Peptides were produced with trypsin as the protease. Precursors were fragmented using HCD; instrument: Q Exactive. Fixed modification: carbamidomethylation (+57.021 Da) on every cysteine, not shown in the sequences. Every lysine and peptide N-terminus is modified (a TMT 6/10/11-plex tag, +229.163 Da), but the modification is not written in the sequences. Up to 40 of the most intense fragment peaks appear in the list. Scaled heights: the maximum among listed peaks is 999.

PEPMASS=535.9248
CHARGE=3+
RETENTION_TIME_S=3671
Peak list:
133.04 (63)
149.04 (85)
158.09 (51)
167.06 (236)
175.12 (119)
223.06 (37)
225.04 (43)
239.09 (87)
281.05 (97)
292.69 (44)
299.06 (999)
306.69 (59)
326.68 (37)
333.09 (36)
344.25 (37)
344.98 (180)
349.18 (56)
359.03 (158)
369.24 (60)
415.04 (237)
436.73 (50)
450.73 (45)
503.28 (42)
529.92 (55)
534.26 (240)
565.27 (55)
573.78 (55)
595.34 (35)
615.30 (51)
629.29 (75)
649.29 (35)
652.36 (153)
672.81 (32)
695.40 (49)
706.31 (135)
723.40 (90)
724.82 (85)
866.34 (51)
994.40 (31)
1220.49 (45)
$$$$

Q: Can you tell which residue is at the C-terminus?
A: The residue is arginine (R).

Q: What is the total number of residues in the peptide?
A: Length: 13 residues.

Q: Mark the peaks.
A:
- y5, 534.26
- b4-NH3, 652.36
- y7, 706.31
- y1, 175.12
- b5-NH3, 723.40
- b10²⁺, 629.29
- immonium C(cam), 133.04
- b3²⁺, 306.69
- y3, 349.18
- b9²⁺, 565.27
- precursor-H2O³⁺, 529.92
- y8, 866.34
- y1-NH3, 158.09
- y12, 1220.49
- b6²⁺, 450.73
- b4-NH3²⁺, 326.68
- internal CGD, 333.09
- y6, 649.29
- b3-NH3, 595.34
- b11²⁺, 672.81
- y10, 994.40

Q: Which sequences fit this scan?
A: RPEGACGDGQSSR
Confidence: firm
Could also be: none close